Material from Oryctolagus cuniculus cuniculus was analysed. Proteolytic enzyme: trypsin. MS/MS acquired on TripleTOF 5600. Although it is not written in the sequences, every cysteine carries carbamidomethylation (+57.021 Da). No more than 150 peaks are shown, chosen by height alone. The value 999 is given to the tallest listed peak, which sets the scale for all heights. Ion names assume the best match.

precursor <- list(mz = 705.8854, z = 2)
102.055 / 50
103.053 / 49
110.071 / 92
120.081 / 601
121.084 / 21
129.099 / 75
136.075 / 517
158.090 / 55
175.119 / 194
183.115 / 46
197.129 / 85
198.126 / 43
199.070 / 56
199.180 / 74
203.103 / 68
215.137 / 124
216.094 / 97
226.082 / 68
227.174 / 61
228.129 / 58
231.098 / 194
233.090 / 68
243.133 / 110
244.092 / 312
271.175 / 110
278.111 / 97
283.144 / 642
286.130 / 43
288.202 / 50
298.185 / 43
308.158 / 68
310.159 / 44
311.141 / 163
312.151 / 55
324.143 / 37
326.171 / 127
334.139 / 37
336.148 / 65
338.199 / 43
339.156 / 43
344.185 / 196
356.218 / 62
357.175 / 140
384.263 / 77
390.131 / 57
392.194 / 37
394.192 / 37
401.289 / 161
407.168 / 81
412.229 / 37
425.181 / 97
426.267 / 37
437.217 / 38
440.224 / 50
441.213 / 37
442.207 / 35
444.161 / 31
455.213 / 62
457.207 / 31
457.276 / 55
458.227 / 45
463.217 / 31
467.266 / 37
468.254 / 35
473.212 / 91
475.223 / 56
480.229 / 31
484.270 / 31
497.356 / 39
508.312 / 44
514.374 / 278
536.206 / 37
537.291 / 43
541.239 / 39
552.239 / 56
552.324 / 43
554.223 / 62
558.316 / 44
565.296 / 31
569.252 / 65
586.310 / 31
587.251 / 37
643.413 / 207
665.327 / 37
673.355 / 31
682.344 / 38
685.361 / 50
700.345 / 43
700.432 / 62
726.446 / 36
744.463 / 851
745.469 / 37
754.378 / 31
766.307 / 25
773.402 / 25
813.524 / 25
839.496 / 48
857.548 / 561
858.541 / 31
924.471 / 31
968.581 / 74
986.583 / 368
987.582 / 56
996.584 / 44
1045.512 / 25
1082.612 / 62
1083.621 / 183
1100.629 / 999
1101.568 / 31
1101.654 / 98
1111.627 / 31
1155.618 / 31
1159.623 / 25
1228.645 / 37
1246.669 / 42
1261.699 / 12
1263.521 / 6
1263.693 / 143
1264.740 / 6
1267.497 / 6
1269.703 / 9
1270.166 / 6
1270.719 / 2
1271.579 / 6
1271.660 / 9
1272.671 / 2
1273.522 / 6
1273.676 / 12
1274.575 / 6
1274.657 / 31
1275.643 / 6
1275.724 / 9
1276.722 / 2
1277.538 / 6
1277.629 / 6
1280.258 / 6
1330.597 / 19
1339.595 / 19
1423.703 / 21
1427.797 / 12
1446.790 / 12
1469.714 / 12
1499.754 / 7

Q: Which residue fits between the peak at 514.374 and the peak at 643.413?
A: Subtraction gives 129.039, which matches the residue mass of glutamate (E) (129.043).

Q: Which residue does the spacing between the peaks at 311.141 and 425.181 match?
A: A residue mass of 114.043, that of asparagine (N), matches the observed gap of 114.040.

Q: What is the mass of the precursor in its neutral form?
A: M = (m/z − 1.00728) × 2 = 1409.756 Da.

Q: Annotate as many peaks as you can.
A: 102.06 [imm. E]; 120.08 [imm. F]; 121.08 [imm. F iso1]; 136.08 [imm. Y]; 158.09 [y1-NH3]; 175.12 [y1]; 197.13 [internal LT-H2O]; 199.18 [internal IL-CO]; 203.10 [internal TE-CO]; 215.14 [internal LT]; 226.08 [internal NE-H2O]; 227.17 [internal IL]; 231.10 [internal TE]; 243.13 [internal EL]; 244.09 [internal NE]; 271.18 [y2-NH3]; 278.11 [internal YN]; 283.14 [a2]; 288.20 [y2]; 311.14 [b2]; 356.22 [internal EIL]; 357.18 [internal NEL]; 384.26 [y3-NH3]; 401.29 [y3]; 407.17 [b3-H2O]; 425.18 [b3]; 458.23 [internal NELT]; 514.37 [y4]; 536.21 [b4-H2O]; 554.22 [b4]; 643.41 [y5]; 726.45 [y6-H2O]; 744.46 [y6]; 745.47 [y6 iso1]; 857.55 [y7]; 968.58 [y8-H2O]; 986.58 [y8]; 987.58 [y8 iso1]; 1082.61 [y9-H2O]; 1100.63 [y9]; 1246.67 [y10-NH3]; 1263.69 [y10]

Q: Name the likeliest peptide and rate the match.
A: FYNELTEILLR, 99%

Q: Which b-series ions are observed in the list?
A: b2, b3 and b4.

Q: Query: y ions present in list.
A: y1, y2, y3, y4, y5, y6, y7, y8, y9 and y10.